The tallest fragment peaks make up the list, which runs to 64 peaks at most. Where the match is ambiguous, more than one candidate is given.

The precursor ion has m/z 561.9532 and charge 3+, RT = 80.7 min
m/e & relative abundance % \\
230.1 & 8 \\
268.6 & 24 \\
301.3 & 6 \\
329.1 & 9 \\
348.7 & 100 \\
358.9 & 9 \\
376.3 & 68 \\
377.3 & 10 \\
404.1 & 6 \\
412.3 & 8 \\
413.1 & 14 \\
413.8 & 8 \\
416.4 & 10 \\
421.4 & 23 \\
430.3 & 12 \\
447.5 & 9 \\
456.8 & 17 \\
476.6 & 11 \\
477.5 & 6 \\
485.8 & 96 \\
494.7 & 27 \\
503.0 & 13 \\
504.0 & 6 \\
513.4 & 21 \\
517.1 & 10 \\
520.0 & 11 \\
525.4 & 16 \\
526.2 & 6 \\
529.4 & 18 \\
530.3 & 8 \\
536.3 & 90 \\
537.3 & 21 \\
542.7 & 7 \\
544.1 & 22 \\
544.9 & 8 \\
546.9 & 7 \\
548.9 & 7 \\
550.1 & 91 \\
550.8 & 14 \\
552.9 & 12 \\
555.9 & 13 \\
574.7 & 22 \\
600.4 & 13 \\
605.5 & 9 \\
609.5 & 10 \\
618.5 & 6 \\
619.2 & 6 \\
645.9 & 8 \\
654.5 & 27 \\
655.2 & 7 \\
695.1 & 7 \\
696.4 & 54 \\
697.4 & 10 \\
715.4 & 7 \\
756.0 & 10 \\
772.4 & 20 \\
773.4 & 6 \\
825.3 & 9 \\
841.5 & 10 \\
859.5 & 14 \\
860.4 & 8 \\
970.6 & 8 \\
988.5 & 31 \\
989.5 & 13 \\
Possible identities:
1) [TMT6plex]-AVLSDGSEC[Carbamidomethyl]C[Carbamidomethyl]K[TMT6plex] | firm
Mods: a TMT 6/10/11-plex tag on the N-terminus, carbamidomethylation on C9, carbamidomethylation on C10 and a TMT 6/10/11-plex tag on K11 | Calculated monoisotopic mass: 1682.8373 Da | Error: +0.3 ppm | Cleavages seen: 9 of 10 | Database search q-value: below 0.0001 | Organism: Homo sapiens
What each peak is: y3(2+) = 348.7 | y2 = 536.3 | y1 = 376.3 | y3 = 696.4 | b8 = 988.5 | y2(2+) = 268.6 | b7-H2O(2+) = 421.4 | b9(2+) = 574.7 | y2 isotope = 537.3 | b3 = 513.4 | b6 = 772.4 | y5(2+) = 456.8 | b7 = 859.5 | b4 = 600.4 | b8 isotope = 989.5 | b7(2+) = 430.3 | y1 isotope = 377.3 | y3 isotope = 697.4 | b7-H2O = 841.5 | y4 = 825.3 | b10-H2O(2+) = 645.9 | b8-H2O = 970.6 | b7 isotope = 860.4 | y7(2+) = 542.7 | b5 = 715.4 | b6 isotope = 773.4 | b1 = 301.3

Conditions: The sample derives from Homo sapiens. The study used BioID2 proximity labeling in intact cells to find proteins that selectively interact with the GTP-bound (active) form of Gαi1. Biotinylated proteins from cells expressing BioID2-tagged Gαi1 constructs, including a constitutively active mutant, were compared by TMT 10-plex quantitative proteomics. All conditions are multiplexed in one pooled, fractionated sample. The digest was prepared with trypsin. Acquisition: CID on Orbitrap Fusion. MS2 resolution: low (0.5 m/z tolerance).